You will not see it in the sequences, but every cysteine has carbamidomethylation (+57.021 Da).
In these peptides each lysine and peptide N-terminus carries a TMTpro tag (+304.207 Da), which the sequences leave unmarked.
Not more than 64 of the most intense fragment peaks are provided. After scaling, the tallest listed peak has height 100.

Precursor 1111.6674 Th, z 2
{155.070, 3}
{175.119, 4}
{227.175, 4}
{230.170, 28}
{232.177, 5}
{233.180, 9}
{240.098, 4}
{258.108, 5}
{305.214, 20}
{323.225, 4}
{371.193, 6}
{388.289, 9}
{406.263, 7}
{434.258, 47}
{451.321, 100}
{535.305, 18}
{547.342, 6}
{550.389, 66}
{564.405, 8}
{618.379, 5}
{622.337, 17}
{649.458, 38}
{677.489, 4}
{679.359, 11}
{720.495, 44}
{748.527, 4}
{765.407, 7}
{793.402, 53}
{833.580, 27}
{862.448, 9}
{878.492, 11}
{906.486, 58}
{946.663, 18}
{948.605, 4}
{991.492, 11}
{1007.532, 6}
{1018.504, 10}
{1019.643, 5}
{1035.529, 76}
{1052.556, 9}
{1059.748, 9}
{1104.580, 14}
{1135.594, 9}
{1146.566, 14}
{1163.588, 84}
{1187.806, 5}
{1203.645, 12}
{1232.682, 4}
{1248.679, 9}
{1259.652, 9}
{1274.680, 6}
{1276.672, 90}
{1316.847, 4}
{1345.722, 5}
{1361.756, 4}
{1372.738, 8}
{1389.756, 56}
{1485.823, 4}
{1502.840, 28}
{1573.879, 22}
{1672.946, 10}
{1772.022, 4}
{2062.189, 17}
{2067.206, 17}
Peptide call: ETSGNLEQLLLAVVK
Assignment confidence: 99%
Mods: only the fixed ones
Chemical formula: C87[13C]14H174N20[15N]4O30
Precursor error: +1.1 ppm
Intensity explained: 84%
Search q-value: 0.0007
Taxon: Homo sapiens
Marked peaks:
ion	m/z
y1	451.321
b9	1276.672
b8	1163.588
b7	1035.529
y2	550.389
b6	906.486
b10	1389.756
b5	793.402
b1	434.258
y4	720.495
y3	649.458
b11	1502.840
y5	833.580
b12	1573.879
whole tag	305.214
y6	946.663
b2	535.305
b3	622.337
b8-NH3	1146.566
a6	878.492
b4	679.359
b13	1672.946
b7-NH3	1018.504
a8	1135.594
y7	1059.748
b9-NH3	1259.652
a9	1248.679
b10-NH3	1372.738
a5	765.407
a1	406.263
internal-LEQ	371.193
a7	1007.532
y8	1187.806
internal-EQ	258.108
b11-NH3	1485.823
internal-LL	227.175
a10	1361.756
internal-EQ-H2O	240.098
y9	1316.847
b14	1772.022

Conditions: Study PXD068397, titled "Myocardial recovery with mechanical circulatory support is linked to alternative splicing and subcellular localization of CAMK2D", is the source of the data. The sample originates from Homo sapiens. The proteins had been digested by trypsin. Acquired on Q Exactive HF-X. The software merged each recognised isotope cluster into one peak at charge 1.